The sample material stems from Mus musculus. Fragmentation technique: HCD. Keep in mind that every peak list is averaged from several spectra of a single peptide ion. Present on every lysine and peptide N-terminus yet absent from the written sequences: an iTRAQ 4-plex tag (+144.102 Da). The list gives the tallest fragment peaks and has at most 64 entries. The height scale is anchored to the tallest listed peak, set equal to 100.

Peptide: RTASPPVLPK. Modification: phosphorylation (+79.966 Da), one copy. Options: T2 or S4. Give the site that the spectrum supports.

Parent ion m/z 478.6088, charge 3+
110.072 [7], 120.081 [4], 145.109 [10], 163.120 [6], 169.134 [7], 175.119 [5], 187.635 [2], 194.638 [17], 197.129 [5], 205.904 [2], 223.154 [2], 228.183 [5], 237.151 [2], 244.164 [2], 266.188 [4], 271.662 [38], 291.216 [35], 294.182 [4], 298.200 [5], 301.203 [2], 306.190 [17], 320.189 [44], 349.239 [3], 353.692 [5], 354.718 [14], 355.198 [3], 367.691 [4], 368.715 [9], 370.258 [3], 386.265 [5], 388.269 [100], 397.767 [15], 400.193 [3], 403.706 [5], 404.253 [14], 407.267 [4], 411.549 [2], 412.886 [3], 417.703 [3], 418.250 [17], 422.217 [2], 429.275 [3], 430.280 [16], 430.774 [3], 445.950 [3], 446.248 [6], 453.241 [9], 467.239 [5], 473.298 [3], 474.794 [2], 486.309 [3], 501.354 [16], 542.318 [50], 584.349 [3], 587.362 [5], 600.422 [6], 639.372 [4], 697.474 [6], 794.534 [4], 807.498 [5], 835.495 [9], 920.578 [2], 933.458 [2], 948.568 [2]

A fit to b3++ at 237.151 and b3 at 473.298 is obtained with S4 and not with T2. Localized to S4: RTAS(ph)PPVLPK.

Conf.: very high, 99%
Assignments:
388.269: y2
542.318: b4-H3PO4
320.189: b5-H3PO4++
271.662: b4-H3PO4++
291.216: y1
418.250: b7-H3PO4++
194.638: y2++
501.354: y3
397.767: y6++
145.109: tag ion
368.715: b6-H3PO4++
835.495: b7-H3PO4
169.134: int PV-CO
600.422: y4
697.474: y5
467.239: b7++
197.129: int PV
294.182: int PPV
407.267: int PPVL
794.534: y6
639.372: b5-H3PO4
370.258: y2-H2O
349.239: y5++
445.950: p-H3PO4+++
473.298: b3
417.703: b6++
237.151: b3++
474.794: b8-H3PO4++
948.568: b8-H3PO4
933.458: b7